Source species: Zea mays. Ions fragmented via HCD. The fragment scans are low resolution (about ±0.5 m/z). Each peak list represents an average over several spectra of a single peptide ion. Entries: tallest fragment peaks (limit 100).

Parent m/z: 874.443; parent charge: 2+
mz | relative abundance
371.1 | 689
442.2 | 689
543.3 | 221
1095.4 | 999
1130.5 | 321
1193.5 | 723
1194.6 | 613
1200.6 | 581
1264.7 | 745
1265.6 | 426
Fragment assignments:
* 1264.7 = y11
* 1193.5 = y10
* 1194.6 = y10 isotope
* 1265.6 = y11 isotope
Call: ILEQAVLEM[Oxidation]NDDLTK
ID confidence: 0.60